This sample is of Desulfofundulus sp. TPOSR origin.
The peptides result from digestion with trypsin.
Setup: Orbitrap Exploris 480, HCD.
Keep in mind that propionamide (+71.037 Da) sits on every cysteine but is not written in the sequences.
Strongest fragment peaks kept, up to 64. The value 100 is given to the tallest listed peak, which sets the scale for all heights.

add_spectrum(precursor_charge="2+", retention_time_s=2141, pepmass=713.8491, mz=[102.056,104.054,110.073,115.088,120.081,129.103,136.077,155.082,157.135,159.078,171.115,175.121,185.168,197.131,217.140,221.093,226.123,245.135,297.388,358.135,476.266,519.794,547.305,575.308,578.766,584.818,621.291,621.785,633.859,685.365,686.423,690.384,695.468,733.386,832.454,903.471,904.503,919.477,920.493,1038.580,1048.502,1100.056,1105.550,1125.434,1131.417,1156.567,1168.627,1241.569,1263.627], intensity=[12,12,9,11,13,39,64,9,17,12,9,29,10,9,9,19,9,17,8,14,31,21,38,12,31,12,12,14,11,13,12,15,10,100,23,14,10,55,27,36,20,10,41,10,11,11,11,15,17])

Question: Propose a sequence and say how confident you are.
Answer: YGTGESVWAGIMR
Reliability: near certain

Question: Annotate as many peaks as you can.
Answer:
ion	m/z
y1	175.121
y4	476.266
y5	547.305
y6	733.386
y7	832.454
y8	919.477
y10	1105.550
y12	1263.627
b2	221.093
GT internal	159.078
GI internal	171.115
IM-CO internal	217.140
IM internal	245.135
E immonium	102.056
M immonium	104.054
Y immonium	136.077

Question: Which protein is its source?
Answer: Adenosylhomocysteinase (ahcY, A0A6N7IP92, Desulfofundulus thermobenzoicus), residues 187 to 199; it is shared, with other genes numbering 1.